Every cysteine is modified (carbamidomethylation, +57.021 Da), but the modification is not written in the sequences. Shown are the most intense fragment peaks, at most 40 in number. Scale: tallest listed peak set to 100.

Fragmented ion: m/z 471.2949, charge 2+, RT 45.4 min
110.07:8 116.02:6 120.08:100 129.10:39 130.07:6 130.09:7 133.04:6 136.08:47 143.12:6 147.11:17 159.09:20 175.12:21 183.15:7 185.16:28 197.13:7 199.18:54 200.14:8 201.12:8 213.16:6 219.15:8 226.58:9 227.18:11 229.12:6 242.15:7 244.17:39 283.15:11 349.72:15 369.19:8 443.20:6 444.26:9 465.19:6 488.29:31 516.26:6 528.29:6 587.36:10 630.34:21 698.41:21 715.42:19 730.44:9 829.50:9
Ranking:
1) LLQVPFPK (confidence 0.99)
Mods: none; Calculated monoisotopic mass: 940.5746 Da; Share of listed intensity explained: 51%; Cleavages seen: 5 of 7; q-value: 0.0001; Measured neutral mass: 940.575 Da
Fragment matches:
  120.08 immonium F
  129.10 y1-18
  130.09 y1-17
  147.11 y1
  197.13 internal VP
  199.18 a2
  227.18 b2
  242.15 internal LQ
  244.17 y2
  488.29 y4
  587.36 y5
  715.42 y6

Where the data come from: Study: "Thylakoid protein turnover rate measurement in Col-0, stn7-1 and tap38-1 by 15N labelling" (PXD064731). The sample was sourced from Arabidopsis thaliana. The sample: strain: Col-0; genotype: wild type; treatment: 15N metabolic labelling. The protease here was trypsin. Mass spectrometer: Orbitrap Exploris 240. Fragmentation method: HCD.